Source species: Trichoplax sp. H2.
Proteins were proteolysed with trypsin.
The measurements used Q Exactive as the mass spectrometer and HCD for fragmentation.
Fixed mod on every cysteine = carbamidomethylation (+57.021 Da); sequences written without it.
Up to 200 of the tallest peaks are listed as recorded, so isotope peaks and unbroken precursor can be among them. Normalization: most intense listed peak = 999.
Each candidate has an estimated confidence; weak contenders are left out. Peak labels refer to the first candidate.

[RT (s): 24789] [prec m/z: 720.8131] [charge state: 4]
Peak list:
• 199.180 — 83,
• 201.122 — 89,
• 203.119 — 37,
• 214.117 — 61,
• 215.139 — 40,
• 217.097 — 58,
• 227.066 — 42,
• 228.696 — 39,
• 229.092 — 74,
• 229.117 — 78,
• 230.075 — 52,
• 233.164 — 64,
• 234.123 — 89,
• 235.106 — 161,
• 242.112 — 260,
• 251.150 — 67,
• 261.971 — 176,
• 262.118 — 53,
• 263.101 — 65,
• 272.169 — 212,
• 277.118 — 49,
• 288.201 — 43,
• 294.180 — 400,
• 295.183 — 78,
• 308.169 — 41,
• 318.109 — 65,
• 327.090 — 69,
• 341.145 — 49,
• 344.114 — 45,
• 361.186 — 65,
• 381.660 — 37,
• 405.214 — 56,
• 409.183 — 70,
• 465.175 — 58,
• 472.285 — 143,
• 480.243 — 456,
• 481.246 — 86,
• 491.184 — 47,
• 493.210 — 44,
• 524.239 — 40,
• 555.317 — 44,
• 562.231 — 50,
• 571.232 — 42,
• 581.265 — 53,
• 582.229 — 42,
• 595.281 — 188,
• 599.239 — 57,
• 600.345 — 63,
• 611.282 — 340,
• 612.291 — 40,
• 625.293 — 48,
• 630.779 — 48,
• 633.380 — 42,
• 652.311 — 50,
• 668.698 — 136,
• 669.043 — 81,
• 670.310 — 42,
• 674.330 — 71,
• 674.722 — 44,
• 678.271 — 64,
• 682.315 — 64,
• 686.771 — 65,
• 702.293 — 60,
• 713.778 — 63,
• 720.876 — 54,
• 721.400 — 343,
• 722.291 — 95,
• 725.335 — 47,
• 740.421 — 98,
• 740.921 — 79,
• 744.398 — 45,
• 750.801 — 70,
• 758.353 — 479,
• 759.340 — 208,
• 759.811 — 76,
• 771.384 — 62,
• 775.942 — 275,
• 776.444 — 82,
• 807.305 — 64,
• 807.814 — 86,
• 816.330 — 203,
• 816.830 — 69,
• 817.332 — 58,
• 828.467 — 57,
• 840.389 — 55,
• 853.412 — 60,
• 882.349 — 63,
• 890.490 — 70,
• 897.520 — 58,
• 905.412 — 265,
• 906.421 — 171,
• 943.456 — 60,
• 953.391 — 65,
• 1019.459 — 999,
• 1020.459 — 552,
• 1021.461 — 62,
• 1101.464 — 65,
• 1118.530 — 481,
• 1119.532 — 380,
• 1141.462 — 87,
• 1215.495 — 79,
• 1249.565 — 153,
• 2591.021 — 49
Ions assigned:
- internal VN, 214.117
- internal NN, 229.092
- internal DN, 230.075
- internal NF-CO, 234.123
- internal DF-CO, 235.106
- b3-H2O, 242.112
- internal HL, 251.150
- internal NF, 262.118
- internal DF, 263.101
- internal EF, 277.118
- y2, 294.180
- y2 13C, 295.183
- internal HLG, 308.169
- internal MGE, 318.109
- internal VNF, 361.186
- y3-H2O, 405.214
- internal NFF, 409.183
- internal FMGE, 465.175
- y4, 480.243
- y4 13C, 481.246
- internal FDNN, 491.184
- b12-H2O^2, 562.231
- b12^2, 571.232
- y5, 611.282
- y5 13C, 612.291
- y10^2, 625.293
- y11^2, 682.315
- b14^2, 702.293
- b15-NH3^2, 750.801
- y6, 758.353
- b16-NH3^2, 807.814
- b16^2, 816.330
- b16^2 13C, 816.830
- b16^2 13C2, 817.332
- b9, 840.389
- y7, 905.412
- y7 13C, 906.421
- y8, 1019.459
- y8 13C, 1020.459
- y8 13C2, 1021.461
- y9, 1118.530
- y9 13C, 1119.532
- b12, 1141.462
- y10, 1249.565
Candidate: STAGDTHLGGEDFDNNMVNFFMGEFK
Reliability: 0.90
Other contenders: none found
Formula: C125H178N32O43S2
Bonds covered: 12 of 25
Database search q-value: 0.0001
Neutral mass: 2879.223 Da